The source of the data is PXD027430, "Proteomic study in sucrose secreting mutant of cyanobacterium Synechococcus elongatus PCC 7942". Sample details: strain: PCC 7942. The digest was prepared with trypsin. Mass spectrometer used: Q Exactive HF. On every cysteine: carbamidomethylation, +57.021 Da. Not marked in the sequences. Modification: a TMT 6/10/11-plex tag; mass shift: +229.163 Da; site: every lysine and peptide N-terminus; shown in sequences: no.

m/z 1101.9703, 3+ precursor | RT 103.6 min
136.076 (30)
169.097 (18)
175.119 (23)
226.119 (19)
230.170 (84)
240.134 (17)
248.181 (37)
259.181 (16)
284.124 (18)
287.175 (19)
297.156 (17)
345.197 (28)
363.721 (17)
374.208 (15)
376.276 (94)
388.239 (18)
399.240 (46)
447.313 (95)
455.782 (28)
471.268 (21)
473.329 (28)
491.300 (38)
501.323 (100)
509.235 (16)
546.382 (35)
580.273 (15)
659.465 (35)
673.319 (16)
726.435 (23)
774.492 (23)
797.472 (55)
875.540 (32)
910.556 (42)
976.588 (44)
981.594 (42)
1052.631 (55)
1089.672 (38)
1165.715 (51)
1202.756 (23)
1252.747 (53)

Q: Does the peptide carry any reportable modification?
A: Negative.

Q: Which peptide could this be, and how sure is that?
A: TGIPQAIAALSPEGGPAAAQAILTTDLVAK
Confidence: 0.99

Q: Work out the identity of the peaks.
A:
376.276 → y1
447.313 → y2
546.382 → y3
659.465 → y4
774.492 → y5
875.540 → y6
976.588 → y7
1089.672 → y8
1202.756 → y9
388.239 → b2
501.323 → b3
726.435 → b5
797.472 → b6
910.556 → b7
981.594 → b8
1052.631 → b9
1165.715 → b10
1252.747 → b11
473.329 → a3
169.097 → int. PA
226.119 → int. PQ
240.134 → int. PAA
284.124 → int. PEG
297.156 → int. PQA
509.235 → int. PEGGPA
230.170 → whole tag

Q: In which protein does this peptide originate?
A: Arginine biosynthesis bifunctional protein ArgJ (argJ, Q5MZY1, Synechococcus sp.), residues 133 to 162 (shared; other genes: 1).

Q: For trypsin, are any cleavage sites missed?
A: Missed cleavages: none.